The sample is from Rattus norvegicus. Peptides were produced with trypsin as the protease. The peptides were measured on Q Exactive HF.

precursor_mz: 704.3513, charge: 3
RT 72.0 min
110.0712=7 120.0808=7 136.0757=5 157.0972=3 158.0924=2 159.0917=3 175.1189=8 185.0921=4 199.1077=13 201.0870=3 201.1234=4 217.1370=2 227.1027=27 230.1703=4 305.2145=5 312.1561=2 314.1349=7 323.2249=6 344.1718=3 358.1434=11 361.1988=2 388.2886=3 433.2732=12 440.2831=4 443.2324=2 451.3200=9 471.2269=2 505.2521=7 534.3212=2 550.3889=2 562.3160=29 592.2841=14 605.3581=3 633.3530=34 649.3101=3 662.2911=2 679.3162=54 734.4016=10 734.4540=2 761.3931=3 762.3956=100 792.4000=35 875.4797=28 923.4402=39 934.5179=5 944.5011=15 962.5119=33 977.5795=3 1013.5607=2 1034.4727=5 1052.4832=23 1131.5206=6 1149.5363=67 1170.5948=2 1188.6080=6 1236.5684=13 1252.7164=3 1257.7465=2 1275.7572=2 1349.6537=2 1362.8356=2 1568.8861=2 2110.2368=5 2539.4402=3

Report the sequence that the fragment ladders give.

The precursor ion (m/z 704.3513, charge 3+) has a neutral mass of 2110.032 Da.

y series from the C-terminal end, starting value H2O + H+ (19.018):
y1 175.1189: +156.1011 = R
y2 361.1988: +186.0799 = W
y4 505.2521: +144.0533 = possibly G + S (order not shown)
y5 592.2841: +87.0320 = S
y6 679.3162: +87.0321 = S
y7 792.4000: +113.0838 = L/I
y8 923.4402: +131.0402 = M
y9 1052.4832: +129.0430 = E
y10 1149.5363: +97.0531 = P
y11 1236.5684: +87.0321 = S
y12 1349.6537: +113.0853 = L/I
MH+ - last y ion: 761.39 = a stretch that the mass alone does not identify

The b series goes from the N-terminus, and its starting value is a proton (1.007):
b1 433.2732: +432.2659 = Q with the terminal +304.21
b2 562.3160: +129.0428 = E
b3 633.3530: +71.0370 = A
b4 762.3956: +129.0426 = E
b5 875.4797: +113.0841 = L/I
b6 962.5119: +87.0322 = S
b8 1188.6080: +226.0961 = possibly E + P (order not shown)

So far the sequence reads (+304.21)-QEAELSPEMLSS{144.0533}WR, with masses in place of the unread parts. Any L could be I.

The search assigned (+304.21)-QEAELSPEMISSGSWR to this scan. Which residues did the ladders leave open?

GS accounts for the 144.0533 gap (calc. 144.053).
Its calculated mass is 2110.033 Da, and the precursor gives 2110.032.

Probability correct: 0.99
Labelled peaks:
157.0972,SP-CO internal
158.0924,y1-NH3
159.0917,imm. W
175.1189,y1
185.0921,SP internal
199.1077,PE-CO internal
201.0870,EA internal
201.1234,LS internal
227.1027,PE internal
305.2145,intact tag
314.1349,SPE internal
344.1718,y2-NH3
358.1434,PEM internal
361.1988,y2
433.2732,b1
471.2269,PEMI internal
505.2521,y4
534.3212,a2
562.3160,b2
592.2841,y5
605.3581,a3
633.3530,b3
662.2911,y6-NH3
679.3162,y6
734.4016,a4
762.3956,b4
792.4000,y7
875.4797,b5
923.4402,y8
934.5179,a6
944.5011,b6-H2O
962.5119,b6
1034.4727,y9-H2O
1052.4832,y9
1131.5206,y10-H2O
1149.5363,y10
1170.5948,b8-H2O
1188.6080,b8
1236.5684,y11
1349.6537,y12